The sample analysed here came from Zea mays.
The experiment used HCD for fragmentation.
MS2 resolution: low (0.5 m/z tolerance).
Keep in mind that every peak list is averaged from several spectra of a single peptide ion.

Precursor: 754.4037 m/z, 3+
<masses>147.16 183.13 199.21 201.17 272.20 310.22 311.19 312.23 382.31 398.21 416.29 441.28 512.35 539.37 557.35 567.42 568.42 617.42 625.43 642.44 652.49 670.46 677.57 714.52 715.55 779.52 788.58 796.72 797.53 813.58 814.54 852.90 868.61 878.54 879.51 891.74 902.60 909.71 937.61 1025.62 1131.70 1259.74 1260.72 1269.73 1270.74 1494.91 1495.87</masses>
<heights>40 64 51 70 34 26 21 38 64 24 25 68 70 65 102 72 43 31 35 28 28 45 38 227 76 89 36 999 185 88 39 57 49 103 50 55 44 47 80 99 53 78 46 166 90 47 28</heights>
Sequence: GDEAALLPPKPFPDVPGVQWK, probability 99%
Chemical formula: C107H161N25O29
Labelled peaks: y1 at 147.16; y5 at 617.42; y6 at 714.52; y7 at 813.58; y9 at 1025.62; y11 at 1269.73; y13 at 1494.91; y14++ at 796.72; y16++ at 909.71; b6 at 557.35; b7 at 670.46; b6-H2O at 539.37; b7-H2O at 652.49; a5 at 416.29; a7 at 642.44; y6 isotope at 715.55; y7 isotope at 814.54; y11 isotope at 1270.74; y13 isotope at 1495.87